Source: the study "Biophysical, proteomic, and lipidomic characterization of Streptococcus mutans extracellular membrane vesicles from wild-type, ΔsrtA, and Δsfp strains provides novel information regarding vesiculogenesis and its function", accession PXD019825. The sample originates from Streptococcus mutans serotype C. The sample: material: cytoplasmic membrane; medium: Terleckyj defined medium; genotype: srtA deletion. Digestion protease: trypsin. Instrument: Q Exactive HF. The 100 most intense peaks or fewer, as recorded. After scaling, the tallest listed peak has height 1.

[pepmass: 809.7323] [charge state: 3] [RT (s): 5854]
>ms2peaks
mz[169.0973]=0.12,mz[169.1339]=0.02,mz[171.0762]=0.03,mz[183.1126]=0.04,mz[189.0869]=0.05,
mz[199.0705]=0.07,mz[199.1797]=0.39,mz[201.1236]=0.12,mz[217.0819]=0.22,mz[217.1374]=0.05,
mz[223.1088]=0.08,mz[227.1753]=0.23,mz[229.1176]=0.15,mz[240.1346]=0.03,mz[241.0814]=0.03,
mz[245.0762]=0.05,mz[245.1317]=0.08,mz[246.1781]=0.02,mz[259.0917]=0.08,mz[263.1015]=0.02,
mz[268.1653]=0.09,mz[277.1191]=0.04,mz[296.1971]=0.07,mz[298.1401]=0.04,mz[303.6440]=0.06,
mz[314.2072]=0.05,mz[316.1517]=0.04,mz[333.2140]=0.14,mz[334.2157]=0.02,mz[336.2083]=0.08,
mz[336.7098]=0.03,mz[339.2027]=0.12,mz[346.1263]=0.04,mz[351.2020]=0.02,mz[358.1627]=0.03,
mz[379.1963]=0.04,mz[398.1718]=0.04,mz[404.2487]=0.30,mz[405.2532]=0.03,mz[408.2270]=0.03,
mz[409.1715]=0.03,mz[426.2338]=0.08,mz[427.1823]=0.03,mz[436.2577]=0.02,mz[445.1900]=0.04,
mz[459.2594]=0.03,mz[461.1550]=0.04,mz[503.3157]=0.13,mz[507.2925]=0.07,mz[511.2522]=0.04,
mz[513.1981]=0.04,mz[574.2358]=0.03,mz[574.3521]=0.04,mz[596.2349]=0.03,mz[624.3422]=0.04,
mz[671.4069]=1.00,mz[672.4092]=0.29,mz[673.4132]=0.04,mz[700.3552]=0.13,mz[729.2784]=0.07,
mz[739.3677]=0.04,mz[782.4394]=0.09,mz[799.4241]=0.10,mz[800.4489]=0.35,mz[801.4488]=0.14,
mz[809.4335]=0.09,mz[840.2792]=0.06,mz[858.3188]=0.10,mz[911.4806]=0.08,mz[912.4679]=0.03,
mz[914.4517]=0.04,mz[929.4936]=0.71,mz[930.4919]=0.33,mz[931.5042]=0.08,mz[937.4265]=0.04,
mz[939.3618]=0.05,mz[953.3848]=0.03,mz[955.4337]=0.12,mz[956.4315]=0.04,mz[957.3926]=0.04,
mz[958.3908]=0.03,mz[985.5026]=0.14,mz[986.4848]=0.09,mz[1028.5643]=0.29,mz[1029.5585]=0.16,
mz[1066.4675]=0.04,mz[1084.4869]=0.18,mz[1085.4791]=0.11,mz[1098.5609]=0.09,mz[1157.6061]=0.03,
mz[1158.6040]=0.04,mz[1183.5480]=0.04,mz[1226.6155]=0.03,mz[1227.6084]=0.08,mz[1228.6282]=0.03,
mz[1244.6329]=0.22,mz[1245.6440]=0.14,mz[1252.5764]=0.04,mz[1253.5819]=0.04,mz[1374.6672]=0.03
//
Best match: IISYFDTDEVSEVEEPAVASVK (confidence 99%)
Modifications: none
Molecular formula: C108H167N23O40
Cleavages seen: 17 of 21
Protein: Cell division protein SepF (sepF, Q8DVD7)
Position in protein: 10-31
Residues whose order the peaks leave open: Y4-F5, T7-D8, V21-K22
Labelled peaks:
* 246.1781 = y2
* 333.2140 = y3
* 404.2487 = y4
* 503.3157 = y5
* 574.3521 = y6
* 671.4069 = y7
* 336.2083 = y7^2
* 800.4489 = y8
* 929.4936 = y9
* 1028.5643 = y10
* 1157.6061 = y11
* 1244.6329 = y12
* 227.1753 = b2
* 314.2072 = b3
* 624.3422 = b5
* 739.3677 = b6
* 955.4337 = b8
* 1084.4869 = b9
* 1183.5480 = b10
* 782.4394 = y8-H2O
* 911.4806 = y9-H2O
* 912.4679 = y9-NH3
* 1226.6155 = y12-H2O
* 1227.6084 = y12-NH3
* 296.1971 = b3-H2O
* 459.2594 = b4-H2O
* 937.4265 = b8-H2O
* 1066.4675 = b9-H2O
* 1252.5764 = b11-H2O
* 199.1797 = a2
* 169.0973 = internal PA
* 183.1126 = internal IS-H2O
* 189.0869 = internal DT-CO
* 199.0705 = internal DT-H2O
* 201.1236 = internal IS
* 217.0819 = internal DT
* 229.1176 = internal EV
* 241.0814 = internal EE-H2O
* 245.0762 = internal DE
* 259.0917 = internal EE
* 263.1015 = internal FD
* 268.1653 = internal PAV
* 298.1401 = internal EPA
* 316.1517 = internal EVS
* 339.2027 = internal PAVA
* 346.1263 = internal TDE
* 358.1627 = internal EVE
* 398.1718 = internal SYF
* 426.2338 = internal PAVAS
* 427.1823 = internal EEPA
* 445.1900 = internal TDEV
* 511.2522 = internal ISYF
* 513.1981 = internal SYFD
* 334.2157 = y3 M+1
* 336.7098 = y7^2 M+1
* 405.2532 = y4 M+1
* 672.4092 = y7 M+1
* 673.4132 = y7 M+2
* 801.4488 = y8 M+1
* 930.4919 = y9 M+1
* 956.4315 = b8 M+1
* 1029.5585 = y10 M+1
* 1158.6040 = y11 M+1
* 1245.6440 = y12 M+1
* 1253.5819 = b11-H2O M+1